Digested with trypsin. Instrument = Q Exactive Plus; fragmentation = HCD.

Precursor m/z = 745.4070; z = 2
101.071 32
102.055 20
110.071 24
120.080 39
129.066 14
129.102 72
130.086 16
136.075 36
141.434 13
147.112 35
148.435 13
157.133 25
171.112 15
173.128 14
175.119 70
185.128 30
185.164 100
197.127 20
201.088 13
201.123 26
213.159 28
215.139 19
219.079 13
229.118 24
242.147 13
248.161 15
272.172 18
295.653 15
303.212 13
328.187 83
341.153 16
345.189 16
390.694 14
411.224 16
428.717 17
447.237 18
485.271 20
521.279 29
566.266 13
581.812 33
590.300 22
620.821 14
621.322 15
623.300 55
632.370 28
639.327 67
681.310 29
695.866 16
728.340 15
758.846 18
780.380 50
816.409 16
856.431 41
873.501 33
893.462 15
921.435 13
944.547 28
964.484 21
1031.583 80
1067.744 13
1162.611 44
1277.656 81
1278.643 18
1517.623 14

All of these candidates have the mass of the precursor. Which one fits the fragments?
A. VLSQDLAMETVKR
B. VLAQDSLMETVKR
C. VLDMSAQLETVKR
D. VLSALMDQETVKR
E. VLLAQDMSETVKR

VLDMSAQLETVKR, labeled C. Series b and y, matched ions: 7 for A, 7 for B, 13 for C, 7 for D and 7 for E.

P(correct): 99%
Peak labels:
185.16  a2
328.19  b3
1277.66  y11
1031.58  y9
175.12  y1
639.33  y11 2+
1162.61  y10
873.50  y7
581.81  y10 2+
101.07  immonium Q
632.37  y5
944.55  y8
213.16  b2
102.06  immonium E
695.87  y12 2+
303.21  y2